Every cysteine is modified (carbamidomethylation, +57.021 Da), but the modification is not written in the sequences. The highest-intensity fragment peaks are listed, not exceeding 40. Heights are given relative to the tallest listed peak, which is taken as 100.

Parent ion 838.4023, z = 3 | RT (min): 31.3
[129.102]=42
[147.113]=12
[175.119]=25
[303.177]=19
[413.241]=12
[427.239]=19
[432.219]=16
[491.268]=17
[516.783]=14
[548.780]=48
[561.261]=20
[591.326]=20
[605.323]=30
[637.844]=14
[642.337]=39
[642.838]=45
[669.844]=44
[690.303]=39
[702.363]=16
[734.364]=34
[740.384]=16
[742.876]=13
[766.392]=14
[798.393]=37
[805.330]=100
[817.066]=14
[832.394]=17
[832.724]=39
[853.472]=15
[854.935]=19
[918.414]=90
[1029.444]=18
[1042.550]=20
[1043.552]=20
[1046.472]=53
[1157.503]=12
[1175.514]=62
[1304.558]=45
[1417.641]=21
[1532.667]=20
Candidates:
1. KKM(ox)QAHIQDLEEQLDEEEGAR (high)
Mods: oxidation on M3
Formula: C103H169N31O40S
Calculated mass: 2512.1864 Da
Precursor error: -0.5 ppm
Bond coverage: 15 of 20
Source protein: Myosin-10 (MYH10, P35580)
Protein positions: 946-966
Taxon: Homo sapiens
Stretches of unproven order: M3-H6, G19-A20
Peak annotations: y1 = 175.119, y3 = 303.177, y4 = 432.219, y5 = 561.261, y6 = 690.303, y7 = 805.330, y8 = 918.414, y9 = 1046.472, y10 = 1175.514, y11 = 1304.558, y12 = 1417.641, y13 = 1532.667, b2^2 = 129.102, b6 = 740.384, b7 = 853.472, b7^2 = 427.239, b8^2 = 491.268, b9^2 = 548.780, b10^2 = 605.323, b11^2 = 669.844, b12^2 = 734.364, b13^2 = 798.393, b14^2 = 854.935, y9-NH3 = 1029.444, y10-H2O = 1157.503, precursor-CH4SO^3 = 817.066, precursor-H2O^3 = 832.394, precursor-NH3^3 = 832.724

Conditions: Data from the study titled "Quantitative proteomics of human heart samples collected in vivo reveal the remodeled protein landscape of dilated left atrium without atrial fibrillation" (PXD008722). Species of origin: Homo sapiens. Proteins were proteolysed with trypsin. The fragmentation method was HCD, and the measurements were made on Q Exactive.